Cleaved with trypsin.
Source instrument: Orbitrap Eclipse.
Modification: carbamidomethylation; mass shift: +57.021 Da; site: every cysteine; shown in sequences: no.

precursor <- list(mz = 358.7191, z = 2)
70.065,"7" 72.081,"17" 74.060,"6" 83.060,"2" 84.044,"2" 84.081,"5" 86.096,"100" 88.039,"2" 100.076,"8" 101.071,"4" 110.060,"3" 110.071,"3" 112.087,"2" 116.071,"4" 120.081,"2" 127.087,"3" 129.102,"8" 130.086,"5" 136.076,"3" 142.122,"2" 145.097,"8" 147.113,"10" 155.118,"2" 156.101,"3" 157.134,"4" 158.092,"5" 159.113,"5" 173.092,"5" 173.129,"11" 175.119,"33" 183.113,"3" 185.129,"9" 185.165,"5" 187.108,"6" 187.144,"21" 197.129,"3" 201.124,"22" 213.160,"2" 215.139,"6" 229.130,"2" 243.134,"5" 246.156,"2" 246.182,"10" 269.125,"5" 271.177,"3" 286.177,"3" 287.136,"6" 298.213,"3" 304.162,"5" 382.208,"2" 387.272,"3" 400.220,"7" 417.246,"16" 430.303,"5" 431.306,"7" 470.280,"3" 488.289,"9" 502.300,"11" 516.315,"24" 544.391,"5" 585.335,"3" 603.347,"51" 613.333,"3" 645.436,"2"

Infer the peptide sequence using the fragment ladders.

Precursor at m/z 358.7191 and 2+, hence neutral mass 715.424 Da.

y ladder (C-terminus first), start = water + proton (19.018):
y1 147.113: +128.095 = K
y 502.300: +355.187 = a gap (residues unknown)
y 603.347: +101.047 = T
MH+ - last y ion: 113.08 = L/I

Reading the b ions from the N-terminus, with a proton (1.007) as the start:
b2 215.139: +214.132 = a gap consistent with L/I + T
b3 286.177: +71.038 = A
b4 400.220: +114.043 = N
Last b ion to whole peptide (MH+, less water): 298.20 = a gap (residues unknown)

b 400.220 plus y 147.113 differs from the neutral mass plus two protons by 170.11 = a gap consistent with A + V, or G + L/I

Result: LTAN<170.11>K, incomplete where a mass is shown. Read L as L or I.

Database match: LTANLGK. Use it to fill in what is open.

170.11 = LG (calculated 170.106)
Whole peptide: calculated 715.423 Da, measured 715.424.

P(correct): 95%
Ion assignments: {"147.113": "y1", "502.300": "y5", "603.347": "y6", "215.139": "b2", "286.177": "b3", "400.220": "b4", "129.102": "y1-H2O", "130.086": "y1-NH3", "187.108": "y2-NH3", "585.335": "y6-H2O", "197.129": "b2-H2O", "382.208": "b4-H2O", "187.144": "a2", "145.097": "TA-CO internal", "173.092": "TA internal", "269.125": "TAN-H2O internal", "287.136": "TAN internal", "74.060": "immonium T", "84.081": "immonium K-NH3", "86.096": "immonium L/I"}